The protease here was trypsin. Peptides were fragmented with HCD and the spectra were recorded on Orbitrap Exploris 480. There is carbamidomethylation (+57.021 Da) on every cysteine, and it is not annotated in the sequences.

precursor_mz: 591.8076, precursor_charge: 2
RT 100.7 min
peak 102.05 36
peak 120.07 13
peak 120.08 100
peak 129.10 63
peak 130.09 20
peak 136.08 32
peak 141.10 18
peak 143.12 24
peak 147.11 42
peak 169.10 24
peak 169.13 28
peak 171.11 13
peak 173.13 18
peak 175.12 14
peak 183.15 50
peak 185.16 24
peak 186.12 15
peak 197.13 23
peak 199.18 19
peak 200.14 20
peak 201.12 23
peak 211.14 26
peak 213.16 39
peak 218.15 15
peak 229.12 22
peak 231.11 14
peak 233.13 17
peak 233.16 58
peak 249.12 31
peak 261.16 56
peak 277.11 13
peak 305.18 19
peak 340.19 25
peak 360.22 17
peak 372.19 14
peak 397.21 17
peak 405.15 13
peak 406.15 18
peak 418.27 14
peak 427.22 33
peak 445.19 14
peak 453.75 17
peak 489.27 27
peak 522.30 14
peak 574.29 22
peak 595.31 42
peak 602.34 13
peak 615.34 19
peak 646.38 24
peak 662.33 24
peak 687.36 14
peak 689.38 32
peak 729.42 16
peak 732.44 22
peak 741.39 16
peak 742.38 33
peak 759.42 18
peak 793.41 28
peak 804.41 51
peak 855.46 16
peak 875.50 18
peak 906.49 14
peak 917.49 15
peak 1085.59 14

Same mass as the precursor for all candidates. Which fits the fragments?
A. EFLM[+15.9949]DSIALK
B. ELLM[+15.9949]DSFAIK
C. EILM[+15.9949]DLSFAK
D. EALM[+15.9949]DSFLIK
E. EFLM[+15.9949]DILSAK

The answer is E. b and y ions with a match: 7 for A, 1 for B, 2 for C, 1 for D and 10 for E.

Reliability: almost certain
Peak identities:
147.11	y1
218.15	y2
305.18	y3
418.27	y4
646.38	y6
793.41	y7
397.21	y7^2
906.49	y8
453.75	y8^2
277.11	b2
129.10	y1-18
130.09	y1-17
200.14	y2-18
201.12	y2-17
729.42	y7-64
372.19	b3-18
102.05	a1
249.12	a2
120.08	F immonium
Probably mixed in: IFPIESPAIDSIEVNK (3+), giving b2 261.16, y3 360.22, y4 489.27, y6 689.38, y7 804.41, b8 855.46, y8 917.49, y10 1085.59